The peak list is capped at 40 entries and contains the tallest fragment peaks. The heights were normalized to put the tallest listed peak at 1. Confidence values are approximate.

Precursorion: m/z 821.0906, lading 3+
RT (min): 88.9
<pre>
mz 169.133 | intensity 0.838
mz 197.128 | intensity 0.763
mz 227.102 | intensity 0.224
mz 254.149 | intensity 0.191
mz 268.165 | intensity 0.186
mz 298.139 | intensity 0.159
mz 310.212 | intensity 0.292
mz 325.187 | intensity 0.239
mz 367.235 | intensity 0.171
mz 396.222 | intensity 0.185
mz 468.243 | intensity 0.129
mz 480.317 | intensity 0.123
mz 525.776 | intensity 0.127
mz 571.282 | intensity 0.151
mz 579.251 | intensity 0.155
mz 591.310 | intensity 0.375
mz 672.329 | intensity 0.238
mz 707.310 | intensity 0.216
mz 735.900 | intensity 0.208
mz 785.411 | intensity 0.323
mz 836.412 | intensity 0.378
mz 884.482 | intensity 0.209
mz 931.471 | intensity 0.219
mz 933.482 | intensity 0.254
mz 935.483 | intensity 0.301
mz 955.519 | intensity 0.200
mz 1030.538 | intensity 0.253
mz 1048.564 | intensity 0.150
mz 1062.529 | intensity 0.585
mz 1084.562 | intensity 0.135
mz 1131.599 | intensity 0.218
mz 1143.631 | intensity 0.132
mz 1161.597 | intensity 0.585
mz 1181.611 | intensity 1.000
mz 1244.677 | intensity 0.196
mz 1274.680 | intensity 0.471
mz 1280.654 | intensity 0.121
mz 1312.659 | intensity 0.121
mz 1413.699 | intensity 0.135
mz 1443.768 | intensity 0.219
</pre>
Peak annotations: 169.133 (a2) | 197.128 (b2) | 227.102 (internal PE) | 298.139 (internal PEA) | 571.282 (y5) | 591.310 (y11++) | 672.329 (y6) | 785.411 (y7) | 836.412 (b8) | 884.482 (y8) | 935.483 (b9) | 955.519 (y9) | 1048.564 (b10) | 1084.562 (y10) | 1131.599 (b11-H2O) | 1181.611 (y11) | 1280.654 (b12) | 1312.659 (y12) | 1413.699 (y13)
Candidate: VPPDGLQEVLTMPEAVLTGHTEK
Estimated confidence: 0.98
Modified residues: none | Molecular formula: C108H177N27O36S | Monoisotopic mass: 2460.2570 Da | Intensity explained: 54% | Protein: Coronin-7 (CORO7, Q0V8F1) | Residues: 565-587 | Measured neutral mass: 2460.250 Da | Residues whose order the peaks leave open: V1-P2, P3-E8, G19-K23

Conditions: Sampled organism(s): Bos taurus. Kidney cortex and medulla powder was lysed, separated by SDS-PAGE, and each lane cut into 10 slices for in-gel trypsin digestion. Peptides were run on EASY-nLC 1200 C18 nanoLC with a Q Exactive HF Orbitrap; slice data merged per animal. Sample conditions: strain: German Holstein; material: kidney cortex and medulla; medium: total mixed ration, 15% crude protein. Digest: trypsin. Instrument used: Q Exactive HF.